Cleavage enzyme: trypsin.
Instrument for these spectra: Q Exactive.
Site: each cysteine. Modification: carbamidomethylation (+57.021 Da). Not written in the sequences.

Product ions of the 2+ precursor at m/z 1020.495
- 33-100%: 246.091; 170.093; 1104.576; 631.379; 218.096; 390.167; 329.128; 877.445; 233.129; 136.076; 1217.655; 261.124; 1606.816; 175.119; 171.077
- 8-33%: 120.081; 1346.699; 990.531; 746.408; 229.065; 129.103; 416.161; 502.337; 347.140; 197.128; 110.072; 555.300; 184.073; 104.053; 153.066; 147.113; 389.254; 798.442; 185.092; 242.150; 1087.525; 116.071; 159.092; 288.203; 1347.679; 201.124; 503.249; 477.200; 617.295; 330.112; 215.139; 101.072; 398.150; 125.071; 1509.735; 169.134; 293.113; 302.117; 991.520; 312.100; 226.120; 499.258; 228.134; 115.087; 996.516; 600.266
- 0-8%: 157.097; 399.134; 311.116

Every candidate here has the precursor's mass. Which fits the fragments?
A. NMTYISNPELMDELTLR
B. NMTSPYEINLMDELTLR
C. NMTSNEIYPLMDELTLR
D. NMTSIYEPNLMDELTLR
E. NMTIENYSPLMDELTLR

B
Matched b and y fragment ions: 10 for A, 14 for B, 11 for C, 12 for D and 10 for E.

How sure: almost certain, 99%
Assignments:
y(1)	175.119
y(2)	288.203
y(3)	389.254
y(4)	502.337
y(5)	631.379
y(6)	746.408
y(7)	877.445
y(8)	990.531
y(9)	1104.576
y(10)	1217.655
y(11)	1346.699
y(13)	1606.816
b(2)	246.091
b(3)	347.140
b(2)-NH3	229.065
b(3)-H2O	329.128
b(3)-NH3	330.112
b(4)-H2O	416.161
a(2)	218.096
internal SP-CO	157.097
internal SP	185.092
internal LT-H2O	197.128
internal LT	215.139
internal IN	228.134
internal PY-CO	233.129
internal PY	261.124
internal YE	293.113
internal PYE	390.167
internal SPYE	477.200
internal PYEI	503.249
internal PYEIN	617.295
immonium M	104.053
immonium Y	136.076